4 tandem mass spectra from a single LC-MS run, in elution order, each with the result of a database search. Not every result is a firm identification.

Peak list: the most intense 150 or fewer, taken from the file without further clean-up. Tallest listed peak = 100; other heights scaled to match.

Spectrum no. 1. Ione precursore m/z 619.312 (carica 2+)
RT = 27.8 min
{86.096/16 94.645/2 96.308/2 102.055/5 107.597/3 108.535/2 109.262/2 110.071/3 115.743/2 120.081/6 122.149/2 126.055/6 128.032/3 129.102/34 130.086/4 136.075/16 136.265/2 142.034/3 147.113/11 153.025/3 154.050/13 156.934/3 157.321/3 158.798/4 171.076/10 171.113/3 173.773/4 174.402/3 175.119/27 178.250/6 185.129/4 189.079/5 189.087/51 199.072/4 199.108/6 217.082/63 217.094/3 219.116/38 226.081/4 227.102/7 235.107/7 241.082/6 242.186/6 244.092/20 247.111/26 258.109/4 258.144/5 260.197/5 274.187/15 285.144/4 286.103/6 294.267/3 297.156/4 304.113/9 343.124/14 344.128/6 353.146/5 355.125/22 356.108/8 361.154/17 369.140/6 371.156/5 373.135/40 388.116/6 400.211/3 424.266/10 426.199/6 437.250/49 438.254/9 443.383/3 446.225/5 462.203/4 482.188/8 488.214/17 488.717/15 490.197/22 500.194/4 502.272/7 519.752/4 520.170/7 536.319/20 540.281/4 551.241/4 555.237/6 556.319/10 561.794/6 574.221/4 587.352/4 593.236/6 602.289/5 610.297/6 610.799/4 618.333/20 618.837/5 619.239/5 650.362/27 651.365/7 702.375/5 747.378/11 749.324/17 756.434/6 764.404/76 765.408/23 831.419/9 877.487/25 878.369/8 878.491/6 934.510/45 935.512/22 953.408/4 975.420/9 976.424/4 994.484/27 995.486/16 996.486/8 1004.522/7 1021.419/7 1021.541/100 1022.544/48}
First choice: SESGLNNVYVR
Chance of being right: 0.99
Alternative assignments: none found
Matched peaks: Imm-L/I = 86.096 | Imm-E = 102.055 | Imm-Y = 136.075 | internal-GL = 171.113 | y(1) = 175.119 | a(2) = 189.087 | b(2)-H2O = 199.072 | b(2) = 217.082 | internal-SGL = 258.144 | y(2) = 274.187 | b(3)-H2O = 286.103 | b(3) = 304.113 | b(4)-H2O = 343.124 | b(4)-H2O 13C = 344.128 | y(3) = 437.250 | y(3) 13C = 438.254 | y(9)-H2O++ = 502.272 | y(4) = 536.319 | y(5) = 650.362 | y(5) 13C = 651.365 | y(6)-NH3 = 747.378 | y(6) = 764.404 | y(6) 13C = 765.408 | y(7) = 877.487 | y(7) 13C = 878.491 | y(8) = 934.510 | y(8) 13C = 935.512 | y(9)-NH3 = 1004.522 | y(9) = 1021.541 | y(9) 13C = 1022.544

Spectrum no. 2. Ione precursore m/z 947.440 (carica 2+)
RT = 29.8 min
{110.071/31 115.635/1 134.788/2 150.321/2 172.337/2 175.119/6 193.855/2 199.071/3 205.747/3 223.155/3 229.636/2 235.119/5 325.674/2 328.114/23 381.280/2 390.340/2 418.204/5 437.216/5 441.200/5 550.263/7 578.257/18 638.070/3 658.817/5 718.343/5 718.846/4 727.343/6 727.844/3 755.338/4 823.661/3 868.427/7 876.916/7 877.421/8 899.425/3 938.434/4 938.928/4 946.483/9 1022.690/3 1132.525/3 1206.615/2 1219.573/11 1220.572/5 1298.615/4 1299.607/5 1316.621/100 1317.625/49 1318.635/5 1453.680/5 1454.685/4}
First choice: (+26)-DGELHPSTYLAHEAGDR
Chance of being right: 0.45
Alternative assignments: (+26)-DGELHPSTYIAHEAGDR (prob. 0.45)
Leucine and isoleucine cannot be told apart here.
Matched peaks for the leading candidate: Imm-H = 110.071 | y(1) = 175.119 | b(2) = 199.071 | internal-HP = 235.119 | b(3) = 328.114 | y(4) = 418.204 | internal-GELH = 437.216 | b(4) = 441.200 | a(5) = 550.263 | b(5) = 578.257 | y(12)++ = 658.817 | y(13)-H2O++ = 718.343 | y(13)-H2O++ 13C = 718.846 | y(13)++ = 727.343 | y(13)++ 13C = 727.844 | y(7) = 755.338 | y(8) = 868.427 | y(16)++ = 876.916 | y(16)++ 13C = 877.421 | p-H2O++ = 938.434 | p-H2O++ 13C = 938.928 | y(11) = 1219.573 | y(11) 13C = 1220.572 | y(12)-H2O = 1298.615 | y(12)-NH3 = 1299.607 | y(12) = 1316.621 | y(12) 13C = 1317.625 | y(12) 13C2 = 1318.635 | y(13) = 1453.680 | y(13) 13C = 1454.685

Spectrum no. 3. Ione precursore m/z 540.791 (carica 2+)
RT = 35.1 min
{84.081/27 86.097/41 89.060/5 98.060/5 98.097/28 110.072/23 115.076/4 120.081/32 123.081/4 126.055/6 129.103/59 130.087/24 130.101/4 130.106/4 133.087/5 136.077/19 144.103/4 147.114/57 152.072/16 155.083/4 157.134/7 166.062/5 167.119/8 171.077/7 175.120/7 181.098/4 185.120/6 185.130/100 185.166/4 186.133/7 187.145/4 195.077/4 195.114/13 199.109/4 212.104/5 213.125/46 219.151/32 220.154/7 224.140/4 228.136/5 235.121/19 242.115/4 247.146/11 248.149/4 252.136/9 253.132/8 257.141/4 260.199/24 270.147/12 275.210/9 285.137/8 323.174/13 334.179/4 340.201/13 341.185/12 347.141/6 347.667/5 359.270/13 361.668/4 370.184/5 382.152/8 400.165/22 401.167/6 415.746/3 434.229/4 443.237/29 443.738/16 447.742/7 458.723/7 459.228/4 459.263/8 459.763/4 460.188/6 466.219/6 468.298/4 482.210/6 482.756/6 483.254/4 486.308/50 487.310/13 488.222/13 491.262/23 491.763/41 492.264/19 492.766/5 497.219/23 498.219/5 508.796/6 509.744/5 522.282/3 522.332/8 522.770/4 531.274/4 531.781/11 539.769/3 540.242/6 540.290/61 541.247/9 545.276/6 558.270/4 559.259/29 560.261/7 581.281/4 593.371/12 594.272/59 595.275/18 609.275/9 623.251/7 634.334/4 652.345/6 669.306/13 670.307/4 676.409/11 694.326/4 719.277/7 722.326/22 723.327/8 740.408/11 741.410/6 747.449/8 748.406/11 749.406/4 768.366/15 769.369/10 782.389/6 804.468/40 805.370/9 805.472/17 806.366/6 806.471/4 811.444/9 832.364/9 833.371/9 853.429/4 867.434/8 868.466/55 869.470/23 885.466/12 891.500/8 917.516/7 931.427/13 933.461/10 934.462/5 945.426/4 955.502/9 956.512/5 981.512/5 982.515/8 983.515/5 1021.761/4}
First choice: (+26)-VSGAM(ox)AYVLK
Chance of being right: 0.85
Alternative assignments: none found
Matched peaks: Imm-K-NH3 = 84.081 | Imm-L/I = 86.097 | a(1) = 98.097 | y(1)-H2O = 129.103 | y(1)-NH3 = 130.087 | y(1)-H2O 13C = 130.106 | Imm-Y = 136.077 | y(1) = 147.114 | a(2) = 185.130 | a(2) 13C = 186.133 | b(2)-H2O = 195.114 | b(2) = 213.125 | b(3)-H2O = 252.136 | y(2) = 260.199 | b(3) = 270.147 | b(4)-H2O = 323.174 | internal-AYV = 334.179 | b(4) = 341.185 | internal-GAM(ox)A = 347.141 | y(3) = 359.270 | b(5) = 488.222 | p-CH4SO++ = 508.796 | y(4) = 522.332 | b(6) = 559.259 | b(6) 13C = 560.261 | y(5) = 593.371 | y(6)-CH4SO = 676.409 | a(7) = 694.326 | b(7) = 722.326 | b(7) 13C = 723.327 | y(6) = 740.408 | y(6) 13C = 741.410 | y(7)-CH4SO = 747.449 | y(8)-CH4SO = 804.468 | y(8)-CH4SO 13C = 805.472 | y(8)-CH4SO 13C2 = 806.471 | y(7) = 811.444 | y(8) = 868.466 | y(8) 13C = 869.470 | y(9)-CH4SO = 891.500 | y(9) = 955.502 | y(9) 13C = 956.512

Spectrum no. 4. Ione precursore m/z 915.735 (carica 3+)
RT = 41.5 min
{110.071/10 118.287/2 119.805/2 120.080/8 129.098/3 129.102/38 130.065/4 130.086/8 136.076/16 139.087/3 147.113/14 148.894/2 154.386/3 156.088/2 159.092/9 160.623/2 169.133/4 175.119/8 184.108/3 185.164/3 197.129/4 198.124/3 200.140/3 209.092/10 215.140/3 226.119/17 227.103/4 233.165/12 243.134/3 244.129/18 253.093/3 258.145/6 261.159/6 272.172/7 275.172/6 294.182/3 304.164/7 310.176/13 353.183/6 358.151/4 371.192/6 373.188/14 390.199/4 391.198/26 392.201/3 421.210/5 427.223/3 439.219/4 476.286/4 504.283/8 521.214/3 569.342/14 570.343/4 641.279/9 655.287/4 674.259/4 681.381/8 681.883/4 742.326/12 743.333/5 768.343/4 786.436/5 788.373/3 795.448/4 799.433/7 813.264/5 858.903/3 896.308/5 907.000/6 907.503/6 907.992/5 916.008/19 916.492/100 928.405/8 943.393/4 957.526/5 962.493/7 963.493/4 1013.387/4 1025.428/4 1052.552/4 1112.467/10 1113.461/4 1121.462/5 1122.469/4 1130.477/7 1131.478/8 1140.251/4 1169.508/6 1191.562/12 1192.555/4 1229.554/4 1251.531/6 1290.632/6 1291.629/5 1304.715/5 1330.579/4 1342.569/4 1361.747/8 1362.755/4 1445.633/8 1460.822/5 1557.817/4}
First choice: DKFIVDDENSHDTVW(ox)WTSDEYK
Chance of being right: 0.90
Alternative assignments: none found
Matched peaks: Imm-H = 110.071 | Imm-F = 120.080 | y(1)-H2O = 129.102 | y(1)-NH3 = 130.086 | Imm-Y = 136.076 | y(1) = 147.113 | Imm-W = 159.092 | b(2)-H2O = 226.119 | b(2)-NH3 = 227.103 | internal-FI-CO = 233.165 | b(2) = 244.129 | internal-HD = 253.093 | internal-FI = 261.159 | y(2) = 310.176 | b(3)-H2O = 373.188 | b(3) = 391.198 | b(3) 13C = 392.201 | y(3)-H2O = 421.210 | y(3) = 439.219 | a(4) = 476.286 | b(4) = 504.283 | y(5) = 641.279 | y(6) = 742.326 | y(6) 13C = 743.333 | y(7) = 928.405 | y(8)-H2O = 1112.467 | y(8)-H2O 13C = 1113.461 | y(18)++ = 1121.462 | y(8) = 1130.477 | y(8) 13C = 1131.478 | y(9) = 1229.554 | y(20)++ = 1251.531 | y(11) = 1445.633

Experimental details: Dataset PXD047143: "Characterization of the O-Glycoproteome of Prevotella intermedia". The sample originates from Prevotella intermedia ATCC 25611 = DSM 20706. Sample details: strain: ATCC 25611. The protease used was trypsin. Data acquired on Orbitrap Fusion Lumos.